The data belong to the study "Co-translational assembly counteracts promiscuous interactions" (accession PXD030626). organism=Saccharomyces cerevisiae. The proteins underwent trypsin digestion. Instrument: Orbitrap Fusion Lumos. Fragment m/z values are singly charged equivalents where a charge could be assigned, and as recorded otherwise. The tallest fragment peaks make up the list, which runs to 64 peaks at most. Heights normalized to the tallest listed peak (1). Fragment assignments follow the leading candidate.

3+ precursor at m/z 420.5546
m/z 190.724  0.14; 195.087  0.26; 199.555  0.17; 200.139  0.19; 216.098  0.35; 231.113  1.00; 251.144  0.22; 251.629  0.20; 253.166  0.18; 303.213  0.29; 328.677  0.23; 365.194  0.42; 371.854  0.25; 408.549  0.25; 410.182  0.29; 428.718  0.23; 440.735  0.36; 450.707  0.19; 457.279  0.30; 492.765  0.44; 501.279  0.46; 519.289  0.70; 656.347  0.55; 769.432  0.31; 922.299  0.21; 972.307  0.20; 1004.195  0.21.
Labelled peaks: 303.213 is y2; 519.289 is y4; 656.347 is y5; 328.677 is y5^2; 769.432 is y6; 492.765 is y8^2; 501.279 is y4-H2O; 251.144 is y4-H2O^2; 440.735 is y7-NH3^2; 216.098 is internal SQ
Peptide call: QFSQLHTDRK, probability 99%
Modifications: none
Elemental formula: C54H86N18O17
Backbone bonds with an ion: 5 of 9
From protein: Nucleolar GTP-binding protein 2 (NOG2, P53742)
Observed mass: 1258.642 Da
Order not shown by the fragments: Q1-F2, S3-Q4, T7-D8, R9-K10